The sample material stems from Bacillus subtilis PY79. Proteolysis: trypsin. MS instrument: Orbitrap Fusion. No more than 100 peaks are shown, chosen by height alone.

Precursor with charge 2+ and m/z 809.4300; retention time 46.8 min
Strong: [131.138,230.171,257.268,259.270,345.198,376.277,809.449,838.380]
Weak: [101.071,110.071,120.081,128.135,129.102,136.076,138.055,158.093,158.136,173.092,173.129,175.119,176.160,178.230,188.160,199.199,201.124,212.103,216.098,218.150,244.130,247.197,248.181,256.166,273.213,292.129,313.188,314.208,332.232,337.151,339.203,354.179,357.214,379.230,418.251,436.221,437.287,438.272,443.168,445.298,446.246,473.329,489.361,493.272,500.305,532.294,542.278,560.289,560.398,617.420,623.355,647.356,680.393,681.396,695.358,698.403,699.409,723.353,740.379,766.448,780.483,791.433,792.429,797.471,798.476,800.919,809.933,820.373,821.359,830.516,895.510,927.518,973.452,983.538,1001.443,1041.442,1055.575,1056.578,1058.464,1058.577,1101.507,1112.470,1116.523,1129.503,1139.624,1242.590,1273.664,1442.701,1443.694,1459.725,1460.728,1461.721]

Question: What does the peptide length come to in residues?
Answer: 10 residues in total.

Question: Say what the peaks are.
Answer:
ion	m/z
reporter ion	128.135
reporter ion	131.138
Y immonium	136.076
intact tag	230.171
internal YGA	292.129
b1	345.198
y1	376.277
a2	418.251
b2	446.246
y2	489.361
a3	532.294
b3-H2O	542.278
b3	560.289
y3	560.398
y4	617.420
a4	695.358
b4	723.353
y5	780.483
precursor-NH3^2	800.919
b5-H2O	820.373
b5-NH3	821.359
b5	838.380
y6	895.510
a6	973.452
b6	1001.443
b7-NH3	1041.442
b7	1058.464
y7	1058.577
a8	1101.507
b8-NH3	1112.470
b8	1129.503
b9	1242.590
y9	1273.664

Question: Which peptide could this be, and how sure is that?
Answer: (tmt)-DTNYDYGAIK(tmt)
ID confidence: confident

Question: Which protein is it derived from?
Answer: Extracellular metalloprotease (mpr, P39790), residues 191 to 200.

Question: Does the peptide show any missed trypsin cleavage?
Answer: There are none.